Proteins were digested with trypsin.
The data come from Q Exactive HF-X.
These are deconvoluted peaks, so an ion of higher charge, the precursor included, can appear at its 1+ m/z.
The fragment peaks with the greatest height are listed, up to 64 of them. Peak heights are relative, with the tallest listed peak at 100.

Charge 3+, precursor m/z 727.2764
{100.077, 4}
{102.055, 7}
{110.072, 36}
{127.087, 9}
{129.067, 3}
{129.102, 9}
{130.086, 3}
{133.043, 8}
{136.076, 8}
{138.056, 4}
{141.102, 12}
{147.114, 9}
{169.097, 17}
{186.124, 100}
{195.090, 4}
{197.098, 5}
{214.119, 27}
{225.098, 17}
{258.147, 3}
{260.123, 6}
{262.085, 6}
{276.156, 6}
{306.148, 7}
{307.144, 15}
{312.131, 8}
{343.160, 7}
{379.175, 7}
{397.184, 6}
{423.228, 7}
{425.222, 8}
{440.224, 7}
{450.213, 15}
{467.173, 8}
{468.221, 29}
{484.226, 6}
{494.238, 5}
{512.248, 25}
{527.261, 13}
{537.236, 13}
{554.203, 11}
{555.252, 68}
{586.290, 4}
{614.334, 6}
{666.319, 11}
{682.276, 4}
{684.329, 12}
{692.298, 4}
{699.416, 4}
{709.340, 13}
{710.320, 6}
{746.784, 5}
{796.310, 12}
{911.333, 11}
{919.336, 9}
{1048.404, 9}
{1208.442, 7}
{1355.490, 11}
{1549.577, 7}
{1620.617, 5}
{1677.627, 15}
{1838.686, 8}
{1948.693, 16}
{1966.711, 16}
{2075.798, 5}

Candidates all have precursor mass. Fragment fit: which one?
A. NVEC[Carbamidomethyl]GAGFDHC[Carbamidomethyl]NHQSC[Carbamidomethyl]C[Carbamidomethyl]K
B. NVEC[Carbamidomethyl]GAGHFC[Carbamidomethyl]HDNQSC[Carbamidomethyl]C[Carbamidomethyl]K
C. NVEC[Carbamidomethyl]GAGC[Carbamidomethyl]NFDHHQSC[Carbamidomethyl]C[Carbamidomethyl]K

B
Matched b and y ion counts: 13 for A, 18 for B and 13 for C.

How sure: 0.99
Peaks accounted for:
- y1, 147.11
- y2, 307.14
- y3, 467.17
- y4, 554.20
- y5, 682.28
- y6, 796.31
- y7, 911.33
- y8, 1048.40
- y9, 1208.44
- y10, 1355.49
- y11^2, 746.78
- y12, 1549.58
- y13, 1620.62
- y14, 1677.63
- y15^2, 919.34
- y16, 1966.71
- b2, 214.12
- b3, 343.16
- y1-H2O, 129.10
- y1-NH3, 130.09
- y16-H2O, 1948.69
- a2, 186.12
- GA internal, 129.07
- GH internal, 195.09
- imm. E, 102.06
- imm. H, 110.07
- imm. C(cam), 133.04